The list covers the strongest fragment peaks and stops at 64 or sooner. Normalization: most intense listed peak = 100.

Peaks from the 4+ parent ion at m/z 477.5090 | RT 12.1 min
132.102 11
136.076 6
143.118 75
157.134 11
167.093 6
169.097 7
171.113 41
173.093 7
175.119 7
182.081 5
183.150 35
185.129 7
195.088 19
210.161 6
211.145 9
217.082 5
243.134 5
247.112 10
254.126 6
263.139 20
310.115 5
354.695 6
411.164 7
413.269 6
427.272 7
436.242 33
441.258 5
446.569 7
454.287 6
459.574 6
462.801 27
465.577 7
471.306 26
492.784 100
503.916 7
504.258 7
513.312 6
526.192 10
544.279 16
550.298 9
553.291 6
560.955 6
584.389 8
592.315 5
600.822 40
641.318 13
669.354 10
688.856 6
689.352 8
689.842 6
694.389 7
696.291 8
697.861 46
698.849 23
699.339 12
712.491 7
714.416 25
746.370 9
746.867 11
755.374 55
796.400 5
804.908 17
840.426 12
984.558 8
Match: KVAVDGHTDNRPIRSEL
Confidence: confident, 99%
Modifications: none | Calculated mass: 1906.0021 Da | Precursor mass error: +2.5 ppm | Bonds covered: 10 of 16 | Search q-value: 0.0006 | Observed mass: 1906.007 Da
Fragment annotation: 132.102 y1, 143.118 internal-VA-CO, 167.093 internal-GH-CO, 171.113 internal-VA, 195.088 internal-GH, 210.161 b2-H2O, 211.145 b2-NH3, 217.082 internal-TD, 243.134 y2-H2O, 310.115 internal-DGH, 411.164 internal-DGHT, 446.569 y11^3, 465.577 y12^3, 492.784 y8^2, 503.916 y13^3, 550.298 y9^2, 592.315 y10-NH3^2, 600.822 y10^2, 669.354 y11^2, 688.856 y12-H2O^2, 689.352 y12-NH3^2, 697.861 y12^2, 714.416 y6, 746.370 y13-H2O^2, 746.867 y13-NH3^2, 755.374 y13^2, 796.400 y14-NH3^2, 804.908 y14^2, 840.426 y15^2, 984.558 y8

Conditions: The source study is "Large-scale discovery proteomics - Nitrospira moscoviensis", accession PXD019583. The sample is from Nitrospira moscoviensis. Recorded for this sample: strain: M-1; genome: NZ_CP011801.1; material: cells; medium: NOB mineral salts medium with nitrite; setting: membrane bioreactor, steady state; extract: membrane protein fraction (DDM solubilised). Proteolysis was carried out with chymotrypsin. Data were collected on Q Exactive.